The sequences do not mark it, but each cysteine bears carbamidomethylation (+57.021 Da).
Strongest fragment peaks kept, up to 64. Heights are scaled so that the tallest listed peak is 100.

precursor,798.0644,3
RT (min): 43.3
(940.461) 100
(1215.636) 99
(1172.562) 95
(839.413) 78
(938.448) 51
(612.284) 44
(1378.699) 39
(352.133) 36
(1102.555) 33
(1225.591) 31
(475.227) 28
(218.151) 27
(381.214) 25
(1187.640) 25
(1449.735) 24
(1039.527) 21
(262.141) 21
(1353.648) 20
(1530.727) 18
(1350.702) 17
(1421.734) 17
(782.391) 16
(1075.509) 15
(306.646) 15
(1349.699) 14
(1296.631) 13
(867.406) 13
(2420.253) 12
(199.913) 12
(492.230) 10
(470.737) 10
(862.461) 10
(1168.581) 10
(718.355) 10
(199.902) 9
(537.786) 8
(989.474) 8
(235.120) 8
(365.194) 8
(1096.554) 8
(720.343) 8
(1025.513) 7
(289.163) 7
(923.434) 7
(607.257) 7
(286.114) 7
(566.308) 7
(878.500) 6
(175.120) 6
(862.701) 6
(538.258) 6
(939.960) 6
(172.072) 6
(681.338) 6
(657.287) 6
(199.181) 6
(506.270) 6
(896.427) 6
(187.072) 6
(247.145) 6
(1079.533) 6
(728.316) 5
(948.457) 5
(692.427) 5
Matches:
#1 NGNVINHLYAAGEVTGGIHGENR | 99%
Molecular formula: C101H158N34O34
Monoisotopic mass: 2391.1680 Da
Mass error: +1.4 ppm
Matched intensity: 44%
Observed mass: 2391.171 Da
Fragment matches:
(940.461) 100 y9
(1215.636) 99 ?
(1172.562) 95 ?
(839.413) 78 y8
(938.448) 51 ?
(612.284) 44 y5
(1378.699) 39 ?
(352.133) 36 ?
(1102.555) 33 y21-17^2
(1225.591) 31 y12
(475.227) 28 y4
(218.151) 27 ?
(381.214) 25 ?
(1187.640) 25 ?
(1449.735) 24 ?
(1039.527) 21 y10
(262.141) 21 ?
(1353.648) 20 b13
(1530.727) 18 y15
(1350.702) 17 ?
(1421.734) 17 ?
(782.391) 16 y7
(1075.509) 15 ?
(306.646) 15 y5^2
(1349.699) 14 ?
(1296.631) 13 y13
(867.406) 13 ?
(2420.253) 12 ?
(199.913) 12 ?
(492.230) 10 ?
(470.737) 10 y9^2
(862.461) 10 b8
(1168.581) 10 y11
(718.355) 10 b14-17^2
(199.902) 9 ?
(537.786) 8 ?
(989.474) 8 ?
(235.120) 8 ?
(365.194) 8 int. INH
(1096.554) 8 b10
(720.343) 8 ?
(1025.513) 7 b9
(289.163) 7 y2
(923.434) 7 y9-17
(607.257) 7 ?
(286.114) 7 b3
(566.308) 7 ?
(878.500) 6 ?
(175.120) 6 y1
(862.701) 6 ?
(538.258) 6 ?
(939.960) 6 ?
(172.072) 6 b2
(681.338) 6 ?
(657.287) 6 ?
(199.181) 6 ?
(506.270) 6 ?
(896.427) 6 ?
(187.072) 6 int. GE
(247.145) 6 ?
(1079.533) 6 b10-17
(728.316) 5 ?
(948.457) 5 ?
(692.427) 5 ?
Probable co-eluting peptide: VFEGERPSSLLYAK, charge 2, m/z 798.43; its peaks: 218.15 is y2, 247.15 is b2, 381.21 is y3, 878.50 is y8, 989.47 is b9, 1215.64 is b11, 1349.70 is y12, 1378.70 is b12, 1449.74 is b13

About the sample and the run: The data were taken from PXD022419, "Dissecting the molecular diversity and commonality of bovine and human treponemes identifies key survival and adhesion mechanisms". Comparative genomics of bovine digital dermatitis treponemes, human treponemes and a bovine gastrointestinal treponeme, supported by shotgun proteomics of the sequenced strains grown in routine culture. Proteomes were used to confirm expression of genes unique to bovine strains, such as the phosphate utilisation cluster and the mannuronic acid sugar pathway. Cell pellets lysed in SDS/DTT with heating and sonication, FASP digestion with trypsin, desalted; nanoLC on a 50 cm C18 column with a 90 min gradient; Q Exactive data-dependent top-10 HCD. Enzymatic digestion was performed using trypsin. The measurements were made on Q Exactive.